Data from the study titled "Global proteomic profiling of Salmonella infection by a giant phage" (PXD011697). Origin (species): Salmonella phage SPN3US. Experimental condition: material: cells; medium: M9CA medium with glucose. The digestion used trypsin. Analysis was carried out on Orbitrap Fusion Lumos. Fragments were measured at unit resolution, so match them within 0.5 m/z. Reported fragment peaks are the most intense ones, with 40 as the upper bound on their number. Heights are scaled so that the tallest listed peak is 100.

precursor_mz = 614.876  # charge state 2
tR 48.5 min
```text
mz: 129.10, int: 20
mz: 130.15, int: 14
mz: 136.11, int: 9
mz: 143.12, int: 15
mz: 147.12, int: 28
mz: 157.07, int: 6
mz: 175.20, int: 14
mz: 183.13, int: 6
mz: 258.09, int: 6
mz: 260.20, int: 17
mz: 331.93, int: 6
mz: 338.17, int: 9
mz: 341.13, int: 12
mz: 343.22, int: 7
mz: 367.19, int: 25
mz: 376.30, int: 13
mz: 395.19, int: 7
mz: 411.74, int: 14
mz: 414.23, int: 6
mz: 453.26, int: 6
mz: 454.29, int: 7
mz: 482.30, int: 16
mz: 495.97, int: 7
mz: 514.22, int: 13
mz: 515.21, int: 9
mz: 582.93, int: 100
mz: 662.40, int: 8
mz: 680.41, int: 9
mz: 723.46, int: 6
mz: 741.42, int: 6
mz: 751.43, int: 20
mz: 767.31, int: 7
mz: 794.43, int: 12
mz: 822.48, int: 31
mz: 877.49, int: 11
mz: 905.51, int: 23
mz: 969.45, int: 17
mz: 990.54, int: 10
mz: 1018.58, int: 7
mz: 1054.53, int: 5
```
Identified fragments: 129.10 -> a1 or y1-H2O | 147.12 -> y1 | 260.20 -> y2 | 341.13 -> a3 | 376.30 -> b7++ | 411.74 -> b8++ | 454.29 -> a4 | 482.30 -> b4 | 662.40 -> b6-H2O | 680.41 -> b6 | 723.46 -> a7 | 751.43 -> b7 | 822.48 -> b8 | 969.45 -> b9
Call: RLVLPTAAM(ox)IK (very strong)
Molecular formula: C55H101N15O14S | Calculated monoisotopic mass: 1227.7373 Da | Matched intensity: 38% | Cleavages seen: 6 of 10 | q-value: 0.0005 | Protein match: Uncharacterized protein (SPN3US_0032, G5DEC5) | Species: Salmonella phage | Measured neutral mass: 1227.737 Da